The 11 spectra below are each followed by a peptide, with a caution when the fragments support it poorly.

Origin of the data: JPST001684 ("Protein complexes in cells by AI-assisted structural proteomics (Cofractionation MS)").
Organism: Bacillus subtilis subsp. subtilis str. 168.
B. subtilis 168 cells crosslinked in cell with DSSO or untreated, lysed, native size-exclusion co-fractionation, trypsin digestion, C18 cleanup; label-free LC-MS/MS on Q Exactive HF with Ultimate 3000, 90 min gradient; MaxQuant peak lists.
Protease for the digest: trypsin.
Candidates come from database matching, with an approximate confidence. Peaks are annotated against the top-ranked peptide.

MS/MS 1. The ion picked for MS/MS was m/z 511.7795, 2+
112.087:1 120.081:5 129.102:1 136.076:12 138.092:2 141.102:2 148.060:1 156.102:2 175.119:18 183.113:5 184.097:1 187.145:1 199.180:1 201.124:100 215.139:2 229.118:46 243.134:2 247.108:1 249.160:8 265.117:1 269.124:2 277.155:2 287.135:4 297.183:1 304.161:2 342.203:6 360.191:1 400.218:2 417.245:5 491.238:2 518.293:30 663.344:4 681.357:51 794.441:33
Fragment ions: 175.119 y1, 304.161 y2, 417.245 y3, 518.293 y4, 681.357 y5, 794.441 y6, 229.118 b2, 342.203 b3, 287.135 y2-NH3, 400.218 y3-NH3, 663.344 y5-H2O, 201.124 a2, 187.145 int. TL-CO, 215.139 int. TL, 243.134 int. LE, 247.108 int. YT-H2O, 249.160 int. LY-CO, 265.117 int. YT, 277.155 int. LY, 112.087 immonium R-NH3, 136.076 immonium Y
Suggested sequence: DLLYTLER (secure, 99%)
Modified residues: none
Calculated monoisotopic mass: 1021.5444 Da
Error: +0.0 ppm
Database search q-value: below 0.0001
From protein: UPF0358 protein YlaN (ylaN, O07638)

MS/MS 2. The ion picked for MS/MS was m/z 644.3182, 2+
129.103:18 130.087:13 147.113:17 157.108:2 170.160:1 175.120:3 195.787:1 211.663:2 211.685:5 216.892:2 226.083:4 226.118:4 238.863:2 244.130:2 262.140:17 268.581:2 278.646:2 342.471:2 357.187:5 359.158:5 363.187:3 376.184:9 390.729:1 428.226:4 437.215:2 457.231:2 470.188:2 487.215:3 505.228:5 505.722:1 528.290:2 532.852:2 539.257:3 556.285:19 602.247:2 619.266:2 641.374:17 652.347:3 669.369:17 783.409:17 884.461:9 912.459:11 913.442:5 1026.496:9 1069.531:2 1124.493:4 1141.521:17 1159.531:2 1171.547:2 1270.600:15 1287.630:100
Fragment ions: 147.113 y1, 262.140 y2, 376.184 y3, 505.228 y4, 619.266 y5, 357.187 b3, 428.226 b4, 556.285 b5, 278.646 b5^2, 669.369 b6, 783.409 b7, 912.459 b8, 1026.496 b9, 1141.521 b10, 129.103 y1-H2O, 130.087 y1-NH3, 244.130 y2-H2O, 359.158 y3-NH3, 487.215 y4-H2O, 602.247 y5-NH3, 913.442 y8-H2O, 539.257 b5-NH3, 652.347 b6-NH3, 1124.493 b10-NH3, 528.290 a5, 641.374 a6, 884.461 a8, 1287.630 prec
Suggested sequence: RAEAQINENDK (secure, 99%)
Modified residues: none
Calculated monoisotopic mass: 1286.6215 Da
Error: +0.3 ppm
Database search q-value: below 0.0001
From protein: Uncharacterized protein YmcA (ymcA, O31779)

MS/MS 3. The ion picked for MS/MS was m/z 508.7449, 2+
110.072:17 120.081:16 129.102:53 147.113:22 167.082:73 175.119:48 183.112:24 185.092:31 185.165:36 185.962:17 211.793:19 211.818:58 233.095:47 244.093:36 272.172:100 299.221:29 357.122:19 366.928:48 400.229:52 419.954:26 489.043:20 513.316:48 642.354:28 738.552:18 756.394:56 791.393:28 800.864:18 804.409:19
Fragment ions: 175.119 y1, 272.172 y2, 400.229 y3, 513.316 y4, 642.354 y5, 756.394 y6, 357.122 b3-H2O, 233.095 a2
Suggested sequence: EMNELQPR (secure, 99%)
Modified residues: none
Calculated monoisotopic mass: 1015.4757 Da
Error: -0.4 ppm
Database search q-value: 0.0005
From protein: DNA polymerase III subunit delta' (holB, P37540)

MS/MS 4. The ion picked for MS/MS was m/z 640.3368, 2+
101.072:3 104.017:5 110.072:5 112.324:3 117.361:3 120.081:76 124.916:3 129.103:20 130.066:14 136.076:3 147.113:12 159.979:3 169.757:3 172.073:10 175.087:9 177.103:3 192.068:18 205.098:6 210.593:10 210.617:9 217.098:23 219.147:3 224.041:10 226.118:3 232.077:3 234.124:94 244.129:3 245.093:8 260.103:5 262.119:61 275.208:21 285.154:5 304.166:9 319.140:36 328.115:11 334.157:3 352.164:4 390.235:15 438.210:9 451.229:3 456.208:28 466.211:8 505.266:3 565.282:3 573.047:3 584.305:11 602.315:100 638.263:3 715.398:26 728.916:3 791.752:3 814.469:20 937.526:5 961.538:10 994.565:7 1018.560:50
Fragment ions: 147.113 y1, 275.208 y2, 390.235 y3, 505.266 y4, 602.315 y5, 715.398 y6, 814.469 y7, 961.538 y8, 1018.560 y9, 262.119 b2, 319.140 b3, 466.211 b4, 565.282 b5, 129.103 y1-H2O, 584.305 y5-H2O, 245.093 b2-NH3, 234.124 a2, 177.103 int. FG-CO, 205.098 int. FG, 244.129 int. DK, 304.166 int. GFV, 328.115 int. PDD, 352.164 int. FGF, 456.208 int. PDDK, 120.081 immonium F
Suggested sequence: NFGFVIPDDKK (secure, 99%)
Modified residues: none
Calculated monoisotopic mass: 1278.6608 Da
Error: -1.4 ppm
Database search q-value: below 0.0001
From protein: Ribonuclease R (rnr, O32231)

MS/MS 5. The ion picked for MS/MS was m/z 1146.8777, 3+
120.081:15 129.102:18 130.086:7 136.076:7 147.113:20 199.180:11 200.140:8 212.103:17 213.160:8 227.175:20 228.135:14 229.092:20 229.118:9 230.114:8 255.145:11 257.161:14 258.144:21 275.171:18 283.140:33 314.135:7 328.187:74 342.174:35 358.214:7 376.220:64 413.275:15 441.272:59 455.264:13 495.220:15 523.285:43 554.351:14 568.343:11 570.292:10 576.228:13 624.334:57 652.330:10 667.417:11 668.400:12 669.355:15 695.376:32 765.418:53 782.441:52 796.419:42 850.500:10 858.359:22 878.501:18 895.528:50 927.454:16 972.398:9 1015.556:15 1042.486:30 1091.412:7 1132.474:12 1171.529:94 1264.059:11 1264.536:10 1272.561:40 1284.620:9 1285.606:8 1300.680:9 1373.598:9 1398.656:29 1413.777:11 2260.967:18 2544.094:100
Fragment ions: 147.113 y1, 275.171 y2, 376.220 y3, 523.285 y4, 624.334 y5, 695.376 y6, 796.419 y7, 927.454 y8, 1042.486 y9, 1171.529 y10, 1284.620 y11, 1398.656 y12, 2544.094 y23, 1272.561 y23^2, 229.118 b2, 328.187 b3, 441.272 b4, 554.351 b5, 668.400 b6, 782.441 b7, 895.528 b8, 129.102 y1-H2O, 130.086 y1-NH3, 257.161 y2-H2O, 258.144 y2-NH3, 358.214 y3-H2O, 1264.059 y23-NH3^2, 765.418 b7-NH3, 878.501 b8-NH3, 413.275 a4, 199.180 int. LI-CO, 200.140 int. IN-CO, 212.103 int. PGG, 213.160 int. VL, 227.175 int. LI, 228.135 int. IN, 229.092 int. NN, 230.114 int. TQ, 283.140 int. PGGA, 314.135 int. PDT, 342.174 int. INN, 455.264 int. LINN, 495.220 int. PGGAPD, 576.228 int. PDTFD, 120.081 immonium F
Suggested sequence: LDVLINNIPGGAPDTFDNC[+71.0371]NIEDMTATFTQK (probable, 90%)
From protein: NADPH-dependent reductase BacG (bacG, P39644)

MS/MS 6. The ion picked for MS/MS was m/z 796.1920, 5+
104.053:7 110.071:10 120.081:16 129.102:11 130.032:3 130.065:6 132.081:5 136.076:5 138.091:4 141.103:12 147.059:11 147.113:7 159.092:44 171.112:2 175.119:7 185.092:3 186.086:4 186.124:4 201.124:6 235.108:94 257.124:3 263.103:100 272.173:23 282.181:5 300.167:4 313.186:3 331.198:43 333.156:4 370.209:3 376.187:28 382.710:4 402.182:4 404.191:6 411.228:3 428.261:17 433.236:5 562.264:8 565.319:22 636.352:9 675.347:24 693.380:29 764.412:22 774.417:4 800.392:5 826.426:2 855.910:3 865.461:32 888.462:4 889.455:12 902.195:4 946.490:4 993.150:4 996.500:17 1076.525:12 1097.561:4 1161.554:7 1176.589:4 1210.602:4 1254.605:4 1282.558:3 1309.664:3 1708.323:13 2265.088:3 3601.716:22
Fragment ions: 175.119 y1, 272.173 y2, 186.124 y3^2, 428.261 y4, 565.319 y5, 636.352 y6, 693.380 y7, 764.412 y8, 382.710 y8^2, 865.461 y9, 433.236 y9^2, 996.500 y10, 1210.602 y12, 1309.664 y13, 889.455 y18^2, 946.490 y20^2, 1708.323 y35^2, 3601.716 y36, 263.103 b2, 376.187 b3, 562.264 b4, 411.228 y4-NH3, 235.108 a2, 185.092 int. PS, 186.086 int. QG, 300.167 int. LW, 313.186 int. GALA, 370.209 int. KGPS, 104.053 immonium M, 110.071 immonium H, 120.081 immonium F, 159.092 immonium W
Suggested sequence: DFLWGGALAAHQFEGGWNQGGKGPSVVDVMTAGAHGVPR (probable, 90%)
Modified residues: none
Calculated monoisotopic mass: 3975.9227 Da
Error: +0.2 ppm
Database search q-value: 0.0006
From protein: Aryl-phospho-beta-D-glucosidase BglA (bglA, P42973)

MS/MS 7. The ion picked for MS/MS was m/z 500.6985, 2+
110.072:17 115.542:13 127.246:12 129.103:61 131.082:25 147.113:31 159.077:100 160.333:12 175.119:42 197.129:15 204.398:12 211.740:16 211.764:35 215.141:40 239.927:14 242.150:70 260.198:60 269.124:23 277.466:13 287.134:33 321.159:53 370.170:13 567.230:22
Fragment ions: 147.113 y1, 321.159 y2, 567.230 y4, 159.077 b2, 287.134 b4, 129.103 y1-H2O, 269.124 b4-H2O, 370.170 b5-CH4SO, 131.082 a2
Suggested sequence: TGAGM[+15.9949]MDC[+71.0371]K (favoured, 80%) / TGAGMM[+15.9949]DC[+71.0371]K (outside chance, 10%)
Localization is not certain.
From protein: Elongation factor Ts (tsf, P80700)

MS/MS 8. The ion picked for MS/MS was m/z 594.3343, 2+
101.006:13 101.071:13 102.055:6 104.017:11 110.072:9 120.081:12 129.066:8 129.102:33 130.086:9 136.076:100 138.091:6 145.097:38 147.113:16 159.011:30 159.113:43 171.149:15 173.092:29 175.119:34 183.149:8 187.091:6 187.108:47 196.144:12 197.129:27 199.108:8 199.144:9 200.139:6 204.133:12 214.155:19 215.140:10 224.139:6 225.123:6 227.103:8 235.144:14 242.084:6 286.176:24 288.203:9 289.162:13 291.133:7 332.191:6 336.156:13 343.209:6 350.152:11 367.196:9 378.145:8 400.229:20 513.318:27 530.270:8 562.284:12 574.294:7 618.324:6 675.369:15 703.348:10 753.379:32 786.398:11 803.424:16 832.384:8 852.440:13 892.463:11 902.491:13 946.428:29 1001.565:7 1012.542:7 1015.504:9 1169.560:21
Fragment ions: 147.113 y1, 332.191 y3, 562.284 y5, 675.369 y6, 803.424 y7, 902.491 y8, 1001.565 y9, 187.108 b2, 286.176 b3, 129.102 y1-H2O, 130.086 y1-NH3, 200.139 y2-H2O, 786.398 y7-NH3, 159.113 a2, 101.071 immonium Q, 102.055 immonium E
Suggested sequence: SVVVQLTENAK (secure, 99%)
Modified residues: none
Calculated monoisotopic mass: 1186.6558 Da
Error: -1.4 ppm
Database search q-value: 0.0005
From protein: Uncharacterized HTH-type transcriptional regulator YfiV (yfiV, O31564)

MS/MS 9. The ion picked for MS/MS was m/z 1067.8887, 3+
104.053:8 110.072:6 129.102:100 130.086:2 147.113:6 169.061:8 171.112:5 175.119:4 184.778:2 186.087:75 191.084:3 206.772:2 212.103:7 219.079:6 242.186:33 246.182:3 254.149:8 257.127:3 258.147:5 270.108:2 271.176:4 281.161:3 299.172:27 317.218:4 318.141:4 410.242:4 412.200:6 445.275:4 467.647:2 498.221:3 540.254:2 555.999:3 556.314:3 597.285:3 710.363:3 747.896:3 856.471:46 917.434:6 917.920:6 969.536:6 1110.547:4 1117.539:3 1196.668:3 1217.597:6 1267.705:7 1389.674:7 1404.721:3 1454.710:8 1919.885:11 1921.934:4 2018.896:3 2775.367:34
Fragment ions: 147.113 y1, 246.182 y2, 317.218 y3, 445.275 y4, 856.471 y7, 969.536 y8, 1196.668 y10, 1267.705 y11, 2775.367 y24, 186.087 b2, 299.172 b3, 129.102 y1-H2O, 130.086 y1-NH3, 556.314 y5-NH3, 169.061 b2-NH3, 281.161 b3-H2O, 410.242 b4-NH3, 254.149 b5-NH3^2, 271.176 a3, 171.112 int. AV, 242.186 int. LK, 270.108 int. PGD, 412.200 int. PWQ, 498.221 int. PGDEV, 540.254 int. PWQQ, 597.285 int. PGDEVV, 710.363 int. PWQQAV, 104.053 immonium M, 110.072 immonium H
Suggested sequence: ANLKPGDEVVITYMEHHANIIPWQQAVK (probable, 90%)
Modified residues: none
Calculated monoisotopic mass: 3200.6441 Da
Error: +0.1 ppm
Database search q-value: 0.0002
From protein: Cysteine desulfurase SufS (sufS, O32164)

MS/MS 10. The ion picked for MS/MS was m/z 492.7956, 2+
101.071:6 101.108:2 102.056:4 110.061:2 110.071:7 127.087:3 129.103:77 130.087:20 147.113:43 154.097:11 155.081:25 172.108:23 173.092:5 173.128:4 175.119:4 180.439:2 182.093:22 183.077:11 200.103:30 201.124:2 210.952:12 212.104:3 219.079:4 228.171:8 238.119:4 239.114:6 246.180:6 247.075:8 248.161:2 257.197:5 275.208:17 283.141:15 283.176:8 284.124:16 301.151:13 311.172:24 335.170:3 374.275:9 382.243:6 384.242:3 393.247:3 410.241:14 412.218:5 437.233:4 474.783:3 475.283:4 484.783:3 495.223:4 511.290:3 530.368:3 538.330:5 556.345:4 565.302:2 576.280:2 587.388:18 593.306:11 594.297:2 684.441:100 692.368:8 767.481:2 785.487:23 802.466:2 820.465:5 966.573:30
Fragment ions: 147.113 y1, 275.208 y2, 374.275 y3, 530.368 y5, 587.388 y6, 684.441 y7, 785.487 y8, 393.247 y8^2, 200.103 b2, 301.151 b3, 129.103 y1-H2O, 130.087 y1-NH3, 257.197 y2-H2O, 767.481 y8-H2O, 384.242 y8-H2O^2, 182.093 b2-H2O, 183.077 b2-NH3, 283.141 b3-H2O, 284.124 b3-NH3, 495.223 b6-NH3, 593.306 b7-H2O, 692.368 b8-H2O, 820.465 b9-H2O, 101.071 a1, 172.108 a2, 127.087 int. PG-CO, 155.081 int. PG, 173.092 int. AT, 212.104 int. PGG, 228.171 int. VK, 311.172 int. PGGV, 410.241 int. PGGVV, 101.108 immonium K
Suggested sequence: QATPGGVVKK (secure, 99%)
Modified residues: none
Calculated monoisotopic mass: 983.5764 Da
Error: +0.3 ppm
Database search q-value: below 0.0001
From protein: Large ribosomal subunit protein uL14 (rplN, P12875)

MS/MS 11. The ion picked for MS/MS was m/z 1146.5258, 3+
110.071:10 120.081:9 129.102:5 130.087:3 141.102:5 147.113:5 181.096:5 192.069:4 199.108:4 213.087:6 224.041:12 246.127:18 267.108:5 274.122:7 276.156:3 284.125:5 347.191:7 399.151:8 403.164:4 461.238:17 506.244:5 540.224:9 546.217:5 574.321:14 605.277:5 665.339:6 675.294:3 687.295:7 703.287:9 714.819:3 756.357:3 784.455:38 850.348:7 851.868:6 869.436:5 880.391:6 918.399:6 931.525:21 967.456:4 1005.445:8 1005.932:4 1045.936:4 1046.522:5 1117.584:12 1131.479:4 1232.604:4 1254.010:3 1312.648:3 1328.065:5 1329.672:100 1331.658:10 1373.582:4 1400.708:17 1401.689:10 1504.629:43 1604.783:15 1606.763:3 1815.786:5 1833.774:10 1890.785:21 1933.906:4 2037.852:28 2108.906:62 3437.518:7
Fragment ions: 147.113 y1, 276.156 y2, 347.191 y3, 461.238 y4, 574.321 y5, 784.455 y7, 931.525 y8, 1117.584 y10, 1232.604 y11, 1329.672 y12, 665.339 y12^2, 1400.708 y13, 1604.783 y15, 1933.906 y18, 967.456 y18^2, 274.122 b2, 403.164 b3, 540.224 b4, 703.287 b5, 850.348 b6, 1373.582 b10, 687.295 b10^2, 1504.629 b11, 851.868 b13^2, 1833.774 b14, 1890.785 b15, 2037.852 b16, 2108.906 b17, 1254.010 b21^2, 129.102 y1-H2O, 130.087 y1-NH3, 1312.648 y12-NH3, 1815.786 b14-H2O, 1045.936 b17-H2O^2, 246.127 a2, 675.294 a5, 181.096 int. PT-H2O, 199.108 int. PT, 213.087 int. PD, 267.108 int. EH, 284.125 int. APD, 399.151 int. PDAD, 546.217 int. PDADF, 605.277 int. PTMGFA, 110.071 immonium H, 120.081 immonium F
Suggested sequence: C[+71.0371]VEHYFKHEEMPTMGFAPDADFPIINAEK (probable, 90%)
From protein: Putative dipeptidase YtjP (ytjP, O34944)